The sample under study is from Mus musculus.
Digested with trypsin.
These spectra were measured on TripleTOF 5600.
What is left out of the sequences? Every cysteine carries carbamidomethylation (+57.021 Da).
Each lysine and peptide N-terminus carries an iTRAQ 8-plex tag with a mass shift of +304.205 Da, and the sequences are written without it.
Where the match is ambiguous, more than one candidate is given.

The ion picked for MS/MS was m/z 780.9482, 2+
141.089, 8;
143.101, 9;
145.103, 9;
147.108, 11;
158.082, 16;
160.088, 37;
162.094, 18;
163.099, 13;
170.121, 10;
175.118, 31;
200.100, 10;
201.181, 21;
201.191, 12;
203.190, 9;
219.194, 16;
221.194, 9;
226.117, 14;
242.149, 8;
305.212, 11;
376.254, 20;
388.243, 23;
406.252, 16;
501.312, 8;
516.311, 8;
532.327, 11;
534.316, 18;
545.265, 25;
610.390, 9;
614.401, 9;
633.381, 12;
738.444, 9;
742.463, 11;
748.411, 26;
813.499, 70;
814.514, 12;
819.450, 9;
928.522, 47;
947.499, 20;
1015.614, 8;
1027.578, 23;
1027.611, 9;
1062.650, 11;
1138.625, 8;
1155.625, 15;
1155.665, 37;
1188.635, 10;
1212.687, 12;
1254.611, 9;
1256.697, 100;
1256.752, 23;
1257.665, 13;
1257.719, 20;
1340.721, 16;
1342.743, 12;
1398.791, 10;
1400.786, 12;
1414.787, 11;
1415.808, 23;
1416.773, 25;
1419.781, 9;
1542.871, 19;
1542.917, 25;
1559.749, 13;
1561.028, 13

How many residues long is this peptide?
11 residues long.

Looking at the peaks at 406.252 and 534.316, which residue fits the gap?
Difference 128.064, in line with glutamine (Q) (residue mass 128.059).

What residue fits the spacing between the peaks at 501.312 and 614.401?
Peak-to-peak difference 113.089; matches leucine or isoleucine (L/I), residue mass 113.084.

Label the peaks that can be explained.
175.118: y1 | 305.212: tag ion | 406.252: b1 | 501.312: y4 | 516.311: b2-H2O | 534.316: b2 | 614.401: y5 | 633.381: b3 | 742.463: y6 | 748.411: b4 | 813.499: y7 | 819.450: b5 | 928.522: y8 | 947.499: b6 | 1027.578: y9 | 1138.625: y10-NH3 | 1155.665: y10 | 1188.635: b8

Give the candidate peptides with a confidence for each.
TQVDAQLQVVR - 99%